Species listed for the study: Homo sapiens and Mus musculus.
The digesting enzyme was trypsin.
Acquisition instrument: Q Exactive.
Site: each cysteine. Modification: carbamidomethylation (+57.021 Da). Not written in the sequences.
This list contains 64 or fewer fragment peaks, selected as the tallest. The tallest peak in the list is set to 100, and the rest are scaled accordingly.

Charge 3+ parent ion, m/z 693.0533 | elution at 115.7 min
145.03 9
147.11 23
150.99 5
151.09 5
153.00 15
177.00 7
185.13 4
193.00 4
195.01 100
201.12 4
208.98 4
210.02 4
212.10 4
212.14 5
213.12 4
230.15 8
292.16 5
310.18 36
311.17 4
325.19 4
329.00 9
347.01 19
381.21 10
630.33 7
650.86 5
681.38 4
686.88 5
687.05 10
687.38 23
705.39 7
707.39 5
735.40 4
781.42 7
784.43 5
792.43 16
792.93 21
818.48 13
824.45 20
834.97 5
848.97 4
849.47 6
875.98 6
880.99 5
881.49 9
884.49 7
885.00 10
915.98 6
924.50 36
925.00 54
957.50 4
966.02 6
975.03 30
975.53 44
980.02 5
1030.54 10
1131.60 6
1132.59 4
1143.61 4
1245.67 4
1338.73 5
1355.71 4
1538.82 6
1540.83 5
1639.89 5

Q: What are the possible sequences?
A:
* KTSLSFLNRPDLPNLAYK	0.99

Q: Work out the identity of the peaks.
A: 147.11 y1, 185.13 LA internal, 201.12 SL internal, 212.10 PN internal, 212.14 b2-18, 213.12 b2-17, 230.15 b2, 292.16 y2-18, 310.18 y2, 325.19 LPN internal, 381.21 y3, 630.33 b11^2+, 650.86 y11^2+, 686.88 b12^2+, 687.05 precursor-18^3+, 687.38 precursor-17^3+, 705.39 y6, 707.39 y12^2+, 735.40 b13^2+, 792.43 b14^2+, 792.93 b14^2+ M+1, 818.48 y7, 824.45 y14^2+, 848.97 b15^2+, 849.47 b15^2+ M+1, 875.98 b16-17^2+, 880.99 y15^2+, 881.49 y15^2+ M+1, 884.49 b16^2+, 915.98 y16-17^2+, 924.50 y16^2+, 925.00 y16^2+ M+1, 957.50 b17-17^2+, 966.02 b17^2+, 975.03 y17^2+, 975.53 y17^2+ M+1, 1030.54 y9, 1355.71 b12-17